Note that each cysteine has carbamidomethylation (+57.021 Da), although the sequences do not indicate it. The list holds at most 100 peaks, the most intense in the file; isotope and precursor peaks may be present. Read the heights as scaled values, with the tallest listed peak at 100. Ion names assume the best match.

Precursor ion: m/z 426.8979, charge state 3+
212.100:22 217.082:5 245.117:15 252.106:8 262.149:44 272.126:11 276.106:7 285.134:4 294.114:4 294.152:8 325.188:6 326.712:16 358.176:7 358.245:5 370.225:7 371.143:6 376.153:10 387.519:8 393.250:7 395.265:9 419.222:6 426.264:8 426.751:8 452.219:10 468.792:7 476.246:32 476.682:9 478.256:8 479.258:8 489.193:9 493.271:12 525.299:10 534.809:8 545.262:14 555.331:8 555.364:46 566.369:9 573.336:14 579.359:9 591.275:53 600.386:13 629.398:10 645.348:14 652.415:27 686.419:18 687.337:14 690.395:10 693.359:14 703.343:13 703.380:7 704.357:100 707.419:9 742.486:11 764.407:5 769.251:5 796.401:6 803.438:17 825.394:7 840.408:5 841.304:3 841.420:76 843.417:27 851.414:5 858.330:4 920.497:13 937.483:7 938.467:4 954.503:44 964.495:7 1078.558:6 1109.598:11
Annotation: 212.100 b2, 262.149 y2, 325.188 b3, 476.246 y4, 479.258 internal-LHLD, 525.299 y9-H2O++, 591.275 y5, 687.337 y6-NH3, 704.357 y6, 803.438 b7, 841.420 y7, 937.483 y8-NH3, 954.503 y8
Interpretation: PNILHLDVDSR
Assignment confidence: 99%
Could also be: none
PTMs: none
Bonds covered: 7 of 10
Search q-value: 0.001
From protein: Integrin alpha-7 (ITGA7, Q13683)
Species: Homo sapiens
Measured neutral mass: 1277.672 Da
Order not fixed by the main ion series: P1-N2, V8-D9, S10-R11

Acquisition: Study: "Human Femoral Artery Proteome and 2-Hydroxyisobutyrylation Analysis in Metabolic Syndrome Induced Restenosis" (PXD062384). Organism(s): Homo sapiens. The digestion used trypsin. Instrument = timsTOF Pro. Where isotope peaks gave a fragment's charge, it was converted to its singly charged m/z.